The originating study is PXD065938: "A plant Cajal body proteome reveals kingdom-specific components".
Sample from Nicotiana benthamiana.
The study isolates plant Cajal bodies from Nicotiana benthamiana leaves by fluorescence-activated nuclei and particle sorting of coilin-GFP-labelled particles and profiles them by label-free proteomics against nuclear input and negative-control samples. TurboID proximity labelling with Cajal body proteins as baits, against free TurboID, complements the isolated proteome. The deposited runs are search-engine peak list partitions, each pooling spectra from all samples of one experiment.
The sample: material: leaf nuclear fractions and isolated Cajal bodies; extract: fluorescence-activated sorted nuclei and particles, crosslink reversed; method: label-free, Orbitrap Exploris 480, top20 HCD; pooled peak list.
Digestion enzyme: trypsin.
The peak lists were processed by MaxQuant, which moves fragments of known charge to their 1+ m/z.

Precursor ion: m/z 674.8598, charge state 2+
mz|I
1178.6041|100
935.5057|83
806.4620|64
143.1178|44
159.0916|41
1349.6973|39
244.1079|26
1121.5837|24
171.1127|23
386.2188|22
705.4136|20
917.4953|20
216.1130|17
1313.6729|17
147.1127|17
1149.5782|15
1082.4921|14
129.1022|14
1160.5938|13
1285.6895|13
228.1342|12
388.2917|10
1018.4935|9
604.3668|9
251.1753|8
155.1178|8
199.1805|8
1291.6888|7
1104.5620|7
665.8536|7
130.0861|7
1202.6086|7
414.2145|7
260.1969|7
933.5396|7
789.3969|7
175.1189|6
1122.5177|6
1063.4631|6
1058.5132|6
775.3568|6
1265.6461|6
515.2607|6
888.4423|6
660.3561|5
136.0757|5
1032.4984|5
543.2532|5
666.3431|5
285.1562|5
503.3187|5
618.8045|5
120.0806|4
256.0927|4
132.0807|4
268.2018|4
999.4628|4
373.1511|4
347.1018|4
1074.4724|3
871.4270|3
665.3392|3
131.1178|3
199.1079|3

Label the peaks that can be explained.
y1 at 147.11, y2 at 260.20, y3 at 388.29, y4 at 503.32, y5 at 604.37, y6 at 705.41, y7 at 806.46, y8 at 935.51, y9 at 1121.58, y10 at 1178.60, y11 at 1291.69, b2 at 171.11, b3 at 228.13, b4 at 414.21, b5 at 543.25, b11 at 1202.61, y1-H2O at 129.10, y1-NH3 at 130.09, y8-H2O at 917.50, y9-NH3 at 1104.56, y10-H2O at 1160.59, a2 at 143.12, a4 at 386.22, a5 at 515.26, p-H2O++ at 665.85, p-NH3++ at 666.34, int. GW-CO at 216.11, int. GW at 244.11, int. GWE at 373.15, imm. W at 159.09

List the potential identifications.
{"GLGWETTTDKLK": 0.99}

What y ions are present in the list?
y1, y2, y3, y4, y5, y6, y7, y8, y9, y10 and y11.

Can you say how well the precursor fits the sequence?
That is an error of +1.2 ppm, since the calculated m/z is 674.8590.

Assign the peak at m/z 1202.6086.
The peak at m/z 1202.6086 is assigned to b11, which represents the first 11 residues (GLGWETTTDKL), charge 1+.

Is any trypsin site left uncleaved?
Missed sites: 1, after K10.